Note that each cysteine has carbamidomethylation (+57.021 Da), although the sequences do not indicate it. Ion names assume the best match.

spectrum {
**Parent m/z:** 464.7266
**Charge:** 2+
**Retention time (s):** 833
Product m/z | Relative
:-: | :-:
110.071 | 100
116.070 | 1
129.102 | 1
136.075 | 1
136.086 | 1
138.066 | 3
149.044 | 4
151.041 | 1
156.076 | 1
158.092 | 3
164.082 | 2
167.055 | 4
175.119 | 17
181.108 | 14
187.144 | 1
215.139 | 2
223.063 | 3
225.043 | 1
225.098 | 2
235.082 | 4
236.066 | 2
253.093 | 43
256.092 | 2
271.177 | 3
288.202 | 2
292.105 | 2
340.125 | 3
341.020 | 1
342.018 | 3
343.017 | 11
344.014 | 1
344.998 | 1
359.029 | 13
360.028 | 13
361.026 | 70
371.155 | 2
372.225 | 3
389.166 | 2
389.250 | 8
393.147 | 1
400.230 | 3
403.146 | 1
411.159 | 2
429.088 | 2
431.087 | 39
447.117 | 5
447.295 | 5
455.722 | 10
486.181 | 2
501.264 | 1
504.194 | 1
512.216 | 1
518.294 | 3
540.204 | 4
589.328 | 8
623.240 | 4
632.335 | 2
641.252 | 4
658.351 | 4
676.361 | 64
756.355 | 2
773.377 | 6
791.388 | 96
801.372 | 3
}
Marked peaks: y1 = 175.119 | y2 = 288.202 | y3 = 389.250 | y4 = 518.294 | y5 = 589.328 | y6 = 676.361 | y7 = 791.388 | b2 = 253.093 | b3 = 340.125 | b4 = 411.159 | b5 = 540.204 | b6 = 641.252 | y1-NH3 = 158.092 | y2-NH3 = 271.177 | y3-NH3 = 372.225 | y4-NH3 = 501.264 | y6-H2O = 658.351 | y7-H2O = 773.377 | b2-H2O = 235.082 | b4-H2O = 393.147 | b6-H2O = 623.240 | a2 = 225.098 | prec-H2O^2+ = 455.722 | int. TI-CO = 187.144 | int. TI = 215.139 | int. SAET = 389.166 | int. DSAE = 403.146 | H immonium = 110.071
Peptide: HDSAETIR
Estimated confidence: 99%
Alternative assignments: none found
Mods: none; Chemical formula: C37H61N13O15; Theoretical neutral mass: 927.4410 Da; Precursor mass error: -2.5 ppm; Share of listed intensity explained: 64%; Measured neutral mass: 927.439 Da

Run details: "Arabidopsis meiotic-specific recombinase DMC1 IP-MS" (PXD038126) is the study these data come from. The sample was taken from Arabidopsis thaliana. Sample conditions: treatment: anti-FLAG immunoprecipitation. Peptides were generated by digestion with trypsin. The measurements used Orbitrap Fusion Lumos as the mass spectrometer and HCD for fragmentation.